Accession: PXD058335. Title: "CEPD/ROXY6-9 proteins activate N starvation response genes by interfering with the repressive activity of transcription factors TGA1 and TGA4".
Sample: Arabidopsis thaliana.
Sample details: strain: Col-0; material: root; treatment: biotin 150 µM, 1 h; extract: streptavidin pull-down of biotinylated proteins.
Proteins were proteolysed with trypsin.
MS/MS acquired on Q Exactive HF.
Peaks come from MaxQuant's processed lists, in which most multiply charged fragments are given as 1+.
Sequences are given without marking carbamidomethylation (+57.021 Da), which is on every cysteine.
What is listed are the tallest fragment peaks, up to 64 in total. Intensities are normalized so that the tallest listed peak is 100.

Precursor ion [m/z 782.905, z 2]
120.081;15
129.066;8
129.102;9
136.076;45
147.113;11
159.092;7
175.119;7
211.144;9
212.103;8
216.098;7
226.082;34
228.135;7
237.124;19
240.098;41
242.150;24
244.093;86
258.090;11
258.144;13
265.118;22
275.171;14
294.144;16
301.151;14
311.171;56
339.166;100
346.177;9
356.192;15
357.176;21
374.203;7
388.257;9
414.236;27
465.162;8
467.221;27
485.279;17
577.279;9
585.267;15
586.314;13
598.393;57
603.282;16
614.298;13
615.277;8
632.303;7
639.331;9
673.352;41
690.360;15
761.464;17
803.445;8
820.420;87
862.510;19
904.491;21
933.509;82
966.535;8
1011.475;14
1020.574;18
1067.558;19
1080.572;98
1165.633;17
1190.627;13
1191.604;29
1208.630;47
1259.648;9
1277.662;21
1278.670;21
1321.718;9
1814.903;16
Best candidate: ENIQFIFSTALD[-18.0106]GK
P(correct): 45%
Not ruled out: ENIQFIFSTAID[-18.0106]GK, probability 45%
These differ only by I and L, which have the same mass.
Peak annotations, taking the likeliest candidate:
m/z 120.081: immonium F
m/z 129.102: y1-18
m/z 147.113: y1
m/z 216.098: a2
m/z 226.082: b2-18
m/z 228.135: NI internal
m/z 242.150: IQ internal
m/z 244.093: b2
m/z 301.151: y3
m/z 339.166: b3-18
m/z 356.192: NIQ internal
m/z 357.176: b3
m/z 414.236: y4
m/z 467.221: b4-18
m/z 586.314: y6
m/z 614.298: b5-18
m/z 615.277: b5-17
m/z 632.303: b5
m/z 673.352: y7
m/z 820.420: y8
m/z 933.509: y9
m/z 1080.572: y10
m/z 1190.627: y11-18
m/z 1191.604: y11-17
m/z 1208.630: y11
m/z 1321.718: y12